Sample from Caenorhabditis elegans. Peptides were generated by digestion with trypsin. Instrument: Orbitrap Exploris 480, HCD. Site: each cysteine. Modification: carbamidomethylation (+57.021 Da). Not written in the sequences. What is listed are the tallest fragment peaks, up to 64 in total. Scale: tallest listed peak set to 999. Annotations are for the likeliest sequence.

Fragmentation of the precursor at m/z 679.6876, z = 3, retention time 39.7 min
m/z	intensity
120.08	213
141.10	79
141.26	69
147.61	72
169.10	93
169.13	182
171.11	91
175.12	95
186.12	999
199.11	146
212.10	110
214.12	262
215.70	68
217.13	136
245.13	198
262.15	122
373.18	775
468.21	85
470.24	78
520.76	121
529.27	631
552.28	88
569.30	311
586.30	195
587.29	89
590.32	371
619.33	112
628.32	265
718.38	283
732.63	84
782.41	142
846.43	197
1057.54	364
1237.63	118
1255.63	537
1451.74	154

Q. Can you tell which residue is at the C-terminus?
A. It is arginine (R).

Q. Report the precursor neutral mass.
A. The expression (m/z − 1.00728) × 3 evaluates to 2036.041 Da.

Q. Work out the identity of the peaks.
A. immonium F 120.08, int. PT-CO 171.11, y(1) 175.12, a(2) 186.12, int. PT 199.11, int. PN 212.10, b(2) 214.12, y(2)-NH3 245.13, y(2) 262.15, y(3)-NH3 373.18, int. PNQQ 468.21, int. PFQP 470.24, y(9)-NH3^2 520.76, y(9)^2 529.27, int. PFQPV 569.30, b(5) 586.30, y(5) 590.32, y(11)-H2O^2 619.33, y(11)^2 628.32, y(6) 718.38, b(7) 782.41, y(7) 846.43, y(9) 1057.54, y(11)-H2O 1237.63, y(11) 1255.63, y(13) 1451.74

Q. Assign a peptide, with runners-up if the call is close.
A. NVPFQPVPTPNQQSLQSR
Assignment confidence: 99%

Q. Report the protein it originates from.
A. WD repeat-containing protein wdr-5.3 (wdr-5.3, Q23256), residues 13 to 30.

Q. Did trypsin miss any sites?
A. No.